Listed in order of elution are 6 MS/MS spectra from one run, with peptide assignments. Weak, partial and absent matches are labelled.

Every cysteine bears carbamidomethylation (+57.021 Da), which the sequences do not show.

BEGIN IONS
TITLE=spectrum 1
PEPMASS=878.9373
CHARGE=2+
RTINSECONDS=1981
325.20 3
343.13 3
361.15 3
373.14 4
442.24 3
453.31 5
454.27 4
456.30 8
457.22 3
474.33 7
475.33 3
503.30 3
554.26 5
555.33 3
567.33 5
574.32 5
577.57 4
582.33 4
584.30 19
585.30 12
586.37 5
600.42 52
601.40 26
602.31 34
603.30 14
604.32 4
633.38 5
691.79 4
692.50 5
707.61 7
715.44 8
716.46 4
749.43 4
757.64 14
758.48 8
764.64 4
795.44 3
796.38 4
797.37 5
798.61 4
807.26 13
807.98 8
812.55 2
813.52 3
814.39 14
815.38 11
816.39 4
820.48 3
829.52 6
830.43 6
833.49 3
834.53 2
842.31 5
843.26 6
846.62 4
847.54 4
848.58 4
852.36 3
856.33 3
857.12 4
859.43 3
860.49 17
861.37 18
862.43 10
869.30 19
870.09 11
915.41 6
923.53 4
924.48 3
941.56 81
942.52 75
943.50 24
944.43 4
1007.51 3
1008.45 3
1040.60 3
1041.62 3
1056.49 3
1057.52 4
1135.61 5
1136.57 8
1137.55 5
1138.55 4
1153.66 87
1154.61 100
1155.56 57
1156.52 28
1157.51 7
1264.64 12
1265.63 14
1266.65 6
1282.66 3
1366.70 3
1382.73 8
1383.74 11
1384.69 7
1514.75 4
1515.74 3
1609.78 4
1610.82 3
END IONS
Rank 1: AAVMTQPDPEDPLKDK at M+2, 95%
Mods: none | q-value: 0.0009 | Precursor neutral mass: 1755.860 Da (M+2 peak)
Matched peaks:
  373.14 b(4)+
  456.30 b(5)-H2O+
  457.22 b(5)-H2O+ isotope
  474.33 b(5)+
  475.33 b(5)+ isotope
  503.30 y(4)+
  574.32 a(6)+
  584.30 b(6)-H2O+
  600.42 y(5)+
  601.40 y(5)+ isotope
  602.31 b(6)+
  603.30 b(6)+ isotope
  715.44 y(6)+
  716.46 y(6)+ isotope
  757.64 y(13)++
  796.38 b(8)-H2O+
  797.37 b(8)-NH3+
  807.26 y(14)++
  814.39 b(8)+
  869.30 precursor-H2O++
  923.53 y(8)-H2O+
  941.56 y(8)+
  1040.60 b(10)+
  1056.49 y(9)+
  1135.61 y(10)-H2O+
  1136.57 y(10)-NH3+
  1153.66 y(10)+
  1264.64 y(11)-NH3+
  1382.73 y(12)+

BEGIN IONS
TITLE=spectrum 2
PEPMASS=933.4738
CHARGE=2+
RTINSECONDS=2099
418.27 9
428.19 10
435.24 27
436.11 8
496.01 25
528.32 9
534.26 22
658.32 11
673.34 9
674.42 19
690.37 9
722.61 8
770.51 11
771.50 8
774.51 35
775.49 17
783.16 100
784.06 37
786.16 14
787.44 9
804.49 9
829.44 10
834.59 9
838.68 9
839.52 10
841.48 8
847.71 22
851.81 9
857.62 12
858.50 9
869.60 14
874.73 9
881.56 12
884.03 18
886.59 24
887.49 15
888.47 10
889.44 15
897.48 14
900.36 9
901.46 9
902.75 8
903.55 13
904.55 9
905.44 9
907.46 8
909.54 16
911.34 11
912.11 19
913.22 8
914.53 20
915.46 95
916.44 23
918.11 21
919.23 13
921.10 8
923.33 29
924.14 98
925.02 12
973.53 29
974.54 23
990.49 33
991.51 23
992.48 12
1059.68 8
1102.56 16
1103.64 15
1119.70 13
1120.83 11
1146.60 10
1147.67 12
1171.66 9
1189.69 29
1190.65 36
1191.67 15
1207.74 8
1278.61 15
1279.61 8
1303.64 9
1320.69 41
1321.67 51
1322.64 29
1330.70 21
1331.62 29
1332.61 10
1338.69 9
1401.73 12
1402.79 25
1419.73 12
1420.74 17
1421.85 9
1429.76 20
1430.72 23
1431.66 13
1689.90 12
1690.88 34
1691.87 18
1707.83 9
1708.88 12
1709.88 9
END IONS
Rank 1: VAEQVMSESGGVRVPYR at M+2, 99%
Mods: none | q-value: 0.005 | Precursor neutral mass: 1864.933 Da (M+2 peak)
Matched peaks:
  428.19 b(4)+
  435.24 y(3)+
  436.11 y(3)+ isotope
  496.01 y(9)++
  534.26 y(4)+
  658.32 b(6)+
  673.34 y(5)-NH3+
  690.37 y(5)+
  783.16 y(14)++
  829.44 y(7)-NH3+
  903.55 y(8)+
  904.55 y(8)+ isotope
  923.33 precursor-H2O++
  973.53 y(9)-NH3+
  990.49 y(9)+
  991.51 y(9)+ isotope
  1102.56 y(10)-NH3+
  1119.70 y(10)+
  1120.83 y(10)+ isotope
  1330.70 b(13)+
  1429.76 b(14)+
  1689.90 b(16)+

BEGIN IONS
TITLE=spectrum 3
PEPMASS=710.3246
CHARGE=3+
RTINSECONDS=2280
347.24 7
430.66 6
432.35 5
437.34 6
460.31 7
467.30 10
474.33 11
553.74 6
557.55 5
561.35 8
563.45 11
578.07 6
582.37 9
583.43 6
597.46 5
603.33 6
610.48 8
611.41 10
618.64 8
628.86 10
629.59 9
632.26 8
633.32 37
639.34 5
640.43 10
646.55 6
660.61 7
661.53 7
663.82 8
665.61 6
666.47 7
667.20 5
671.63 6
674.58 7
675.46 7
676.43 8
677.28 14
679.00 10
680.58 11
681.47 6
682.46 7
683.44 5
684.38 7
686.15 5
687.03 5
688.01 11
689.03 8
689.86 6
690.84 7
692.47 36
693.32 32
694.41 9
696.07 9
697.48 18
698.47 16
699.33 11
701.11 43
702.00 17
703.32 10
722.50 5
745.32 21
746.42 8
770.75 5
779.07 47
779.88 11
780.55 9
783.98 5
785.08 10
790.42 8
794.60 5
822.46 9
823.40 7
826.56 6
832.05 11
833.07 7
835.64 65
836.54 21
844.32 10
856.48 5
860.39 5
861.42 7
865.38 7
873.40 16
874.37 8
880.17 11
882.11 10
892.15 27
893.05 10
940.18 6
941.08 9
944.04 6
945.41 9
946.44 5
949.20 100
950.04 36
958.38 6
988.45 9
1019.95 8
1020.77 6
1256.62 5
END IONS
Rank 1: TMNIIHYMHDKYDYER, 99%
Mods: none | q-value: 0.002 | Precursor neutral mass: 2127.952 Da | Termini: one end was not made by the enzyme
Matched peaks:
  347.24 b(3)+
  460.31 b(4)+
  467.30 y(3)+
  563.45 y(8)++
  582.37 y(4)+
  628.86 y(9)++ or b(10)++
  633.32 y(14)+++
  692.47 b(6)-H2O+ or b(11)++
  745.32 y(5)+
  746.42 y(5)+ isotope
  779.07 y(11)++
  832.05 b(13)++
  835.64 y(12)++
  873.40 y(6)+ or b(7)+
  892.15 y(13)++
  949.20 y(14)++
  988.45 y(7)+

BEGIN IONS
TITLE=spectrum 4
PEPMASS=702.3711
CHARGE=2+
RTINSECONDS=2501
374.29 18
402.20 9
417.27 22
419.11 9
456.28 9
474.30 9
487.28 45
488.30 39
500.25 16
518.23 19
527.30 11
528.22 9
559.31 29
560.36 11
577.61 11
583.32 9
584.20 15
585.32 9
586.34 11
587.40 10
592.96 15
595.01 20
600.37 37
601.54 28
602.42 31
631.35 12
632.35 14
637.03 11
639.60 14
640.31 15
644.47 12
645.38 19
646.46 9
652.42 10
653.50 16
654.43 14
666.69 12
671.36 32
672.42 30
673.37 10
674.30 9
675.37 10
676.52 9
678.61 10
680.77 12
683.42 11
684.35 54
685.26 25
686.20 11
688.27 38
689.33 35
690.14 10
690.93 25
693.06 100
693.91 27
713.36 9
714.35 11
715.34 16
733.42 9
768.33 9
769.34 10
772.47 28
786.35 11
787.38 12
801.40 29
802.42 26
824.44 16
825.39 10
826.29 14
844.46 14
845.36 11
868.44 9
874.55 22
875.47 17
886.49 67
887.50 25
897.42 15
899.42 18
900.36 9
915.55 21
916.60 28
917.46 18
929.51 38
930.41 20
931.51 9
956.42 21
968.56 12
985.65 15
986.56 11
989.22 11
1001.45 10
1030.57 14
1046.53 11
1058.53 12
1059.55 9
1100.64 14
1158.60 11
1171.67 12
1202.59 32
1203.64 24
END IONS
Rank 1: MTADVNTAILQAR, 99%
Mods: none | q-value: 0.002 | Precursor neutral mass: 1402.728 Da | Termini: one end was not made by the enzyme
Matched peaks:
  374.29 y(3)+
  419.11 b(4)+
  487.28 y(4)+
  500.25 b(5)-H2O+
  518.23 b(5)+
  583.32 y(5)-NH3+
  600.37 y(5)+
  632.35 b(6)+
  671.36 y(6)+
  693.06 precursor-H2O++
  715.34 b(7)-H2O+
  772.47 y(7)+
  786.35 b(8)-H2O+
  868.44 y(8)-H2O+
  886.49 y(8)+
  887.50 y(8)+ isotope
  899.42 b(9)-H2O+
  968.56 y(9)-NH3+
  985.65 y(9)+
  986.56 y(9)+ isotope
  1030.57 b(10)+
  1100.64 y(10)+
  1158.60 b(11)+
  1171.67 y(11)+

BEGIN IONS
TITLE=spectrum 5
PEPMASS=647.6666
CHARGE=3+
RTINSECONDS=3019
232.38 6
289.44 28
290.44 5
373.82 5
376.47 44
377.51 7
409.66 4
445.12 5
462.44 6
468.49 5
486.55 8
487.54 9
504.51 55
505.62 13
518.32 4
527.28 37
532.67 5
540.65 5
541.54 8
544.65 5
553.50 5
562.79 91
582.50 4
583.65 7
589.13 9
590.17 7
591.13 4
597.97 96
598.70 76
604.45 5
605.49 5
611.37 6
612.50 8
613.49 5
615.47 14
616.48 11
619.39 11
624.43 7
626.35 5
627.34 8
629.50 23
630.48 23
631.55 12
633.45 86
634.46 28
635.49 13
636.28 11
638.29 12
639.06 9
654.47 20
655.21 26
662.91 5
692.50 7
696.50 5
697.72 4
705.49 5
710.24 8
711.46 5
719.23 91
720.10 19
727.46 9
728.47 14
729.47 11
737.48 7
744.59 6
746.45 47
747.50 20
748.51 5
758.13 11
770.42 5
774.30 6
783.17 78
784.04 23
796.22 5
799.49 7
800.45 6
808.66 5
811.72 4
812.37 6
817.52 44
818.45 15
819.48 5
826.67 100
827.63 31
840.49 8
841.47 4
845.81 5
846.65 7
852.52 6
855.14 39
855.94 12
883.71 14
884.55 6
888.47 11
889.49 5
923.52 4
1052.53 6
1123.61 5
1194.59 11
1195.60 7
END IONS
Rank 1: RPADALLDAEAALEQSGGR at M+1, 99%
Mods: none | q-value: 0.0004 | Precursor neutral mass: 1939.978 Da (M+1 peak)
Matched peaks:
  232.38 y(2)+
  289.44 y(3)+
  376.47 y(4)+
  377.51 y(4)+ isotope
  445.12 y(9)++
  462.44 b(9)++
  504.51 y(5)+
  505.62 y(5)+ isotope
  589.13 b(12)-H2O++
  597.97 b(12)++
  615.47 y(6)-H2O+
  624.43 b(6)+
  633.45 y(6)+
  634.46 y(6)+ isotope
  654.47 b(13)++
  719.23 b(14)++
  728.47 y(7)-H2O+
  737.48 b(7)+
  746.45 y(7)+
  747.50 y(7)+ isotope
  783.17 b(15)++
  808.66 y(16)++
  817.52 y(8)+
  818.45 y(8)+ isotope
  826.67 b(16)++
  852.52 b(8)+
  855.14 b(17)++
  883.71 b(18)++ or y(18)-H2O++
  888.47 y(9)+
  889.49 y(9)+ isotope
  923.52 b(9)+
  1123.61 b(11)+
  1194.59 b(12)+
  1195.60 b(12)+ isotope

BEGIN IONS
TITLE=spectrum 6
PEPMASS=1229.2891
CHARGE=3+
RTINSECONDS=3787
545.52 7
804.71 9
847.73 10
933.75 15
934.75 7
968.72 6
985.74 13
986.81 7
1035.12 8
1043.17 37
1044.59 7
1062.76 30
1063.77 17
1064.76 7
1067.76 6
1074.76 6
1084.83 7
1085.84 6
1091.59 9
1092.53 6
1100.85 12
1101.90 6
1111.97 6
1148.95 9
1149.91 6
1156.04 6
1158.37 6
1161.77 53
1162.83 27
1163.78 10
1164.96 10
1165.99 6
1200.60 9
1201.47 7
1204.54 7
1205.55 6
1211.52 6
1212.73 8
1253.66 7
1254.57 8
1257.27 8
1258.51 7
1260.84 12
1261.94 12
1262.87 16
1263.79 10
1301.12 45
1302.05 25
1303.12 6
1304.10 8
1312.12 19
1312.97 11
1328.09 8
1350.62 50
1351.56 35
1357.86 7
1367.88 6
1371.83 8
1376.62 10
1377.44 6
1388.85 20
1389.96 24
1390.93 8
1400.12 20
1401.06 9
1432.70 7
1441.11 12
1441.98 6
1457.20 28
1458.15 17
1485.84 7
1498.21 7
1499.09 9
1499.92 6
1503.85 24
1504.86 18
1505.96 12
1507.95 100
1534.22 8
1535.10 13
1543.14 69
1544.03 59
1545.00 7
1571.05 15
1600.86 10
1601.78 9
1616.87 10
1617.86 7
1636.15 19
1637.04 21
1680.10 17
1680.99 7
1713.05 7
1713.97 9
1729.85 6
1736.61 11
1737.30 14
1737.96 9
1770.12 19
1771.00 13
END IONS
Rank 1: IVNSWATNVVSNAEDPEKLLDQ(deam)VVEEMQGDLIK at M+1, 70%; IVNSWATNVVSN(deam)AEDPEKLLDQVVEEMQGDLIK at M+1, 15%
Precursor neutral mass: 3684.845 Da (M+1 peak)
Matched peaks, taking the likeliest candidate:
  545.52 y(5)+
  804.71 y(7)+
  933.75 y(8)+
  934.75 y(8)+ isotope
  968.72 b(9)-NH3+
  985.74 b(9)+
  986.81 b(9)+ isotope
  1043.17 y(18)++
  1044.59 y(9)-H2O+
  1062.76 y(9)+
  1063.77 y(9)+ isotope
  1067.76 b(10)-NH3+
  1084.83 b(10)+
  1085.84 b(10)+ isotope
  1100.85 y(19)++
  1148.95 b(21)++
  1161.77 y(10)+
  1162.83 y(10)+ isotope
  1200.60 y(21)++
  1260.84 y(11)+
  1262.87 b(23)++
  1301.12 y(23)++
  1350.62 y(24)++
  1371.83 y(12)-H2O+
  1389.96 y(12)+
  1390.93 y(12)+ isotope
  1457.20 y(26)++
  1485.84 b(14)+
  1507.95 y(27)++
  1543.14 y(28)++
  1571.05 b(28)++
  1600.86 b(15)+
  1601.78 b(15)+ isotope
  1680.10 y(30)++
  1713.05 y(15)-H2O+
  1737.30 y(31)++
  1770.12 b(32)++

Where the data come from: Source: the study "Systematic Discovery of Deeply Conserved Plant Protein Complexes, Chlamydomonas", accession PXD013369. The sample was taken from Chlamydomonas reinhardtii. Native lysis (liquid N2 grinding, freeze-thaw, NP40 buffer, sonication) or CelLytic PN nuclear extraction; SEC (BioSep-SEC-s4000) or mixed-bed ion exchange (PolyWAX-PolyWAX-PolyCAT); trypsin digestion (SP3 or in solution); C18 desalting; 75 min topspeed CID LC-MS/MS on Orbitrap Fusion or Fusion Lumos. Sample conditions: run type: fraction series; material: whole cells; fraction: 50. Digestion: trypsin. Ion dissociation was performed by CID. Fragment tolerance: 0.5 m/z.